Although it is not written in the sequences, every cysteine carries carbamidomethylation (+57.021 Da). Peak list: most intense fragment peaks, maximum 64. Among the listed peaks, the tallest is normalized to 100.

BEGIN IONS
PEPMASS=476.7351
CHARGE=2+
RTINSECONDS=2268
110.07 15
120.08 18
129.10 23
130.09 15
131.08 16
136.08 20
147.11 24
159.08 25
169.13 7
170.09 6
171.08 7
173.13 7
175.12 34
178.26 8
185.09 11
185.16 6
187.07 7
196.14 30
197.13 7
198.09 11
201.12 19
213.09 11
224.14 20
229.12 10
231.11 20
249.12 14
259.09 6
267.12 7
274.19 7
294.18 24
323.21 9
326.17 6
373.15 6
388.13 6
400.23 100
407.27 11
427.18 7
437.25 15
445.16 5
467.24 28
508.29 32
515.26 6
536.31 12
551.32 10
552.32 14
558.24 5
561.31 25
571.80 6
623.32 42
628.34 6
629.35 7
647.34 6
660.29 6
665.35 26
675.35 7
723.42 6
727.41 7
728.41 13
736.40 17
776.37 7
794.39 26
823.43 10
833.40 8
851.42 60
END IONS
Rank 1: TGEEELFK
Est. probability: 0.99
Also possible: nothing close
Mods: none
Molecular formula: C42H65N9O16
Mass error: +0.8 ppm
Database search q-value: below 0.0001
What each peak is: 120.08 is Imm-F; 129.10 is y1-H2O; 130.09 is y1-NH3; 131.08 is a2; 147.11 is y1; 159.08 is b2; 294.18 is y2; 388.13 is int EEE; 407.27 is y3; 445.16 is int GEEE; 536.31 is y4; 647.34 is y5-H2O; 665.35 is y5; 794.39 is y6; 833.40 is y7-H2O; 851.42 is y7
Further peaks fit a co-eluting peptide: QSLDAYVR, 2+, precursor 476.25. Ions: 175.12 is y1; 274.19 is y2; 437.25 is y3; 508.29 is y4; 623.32 is y5; 736.40 is y6; 823.43 is y7

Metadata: Organism(s): Moorella thermoacetica ATCC 39073. Sample details: strain: ATCC 39073. Proteolytic enzyme: trypsin. MS/MS on Orbitrap Fusion Lumos, fragmentation by HCD.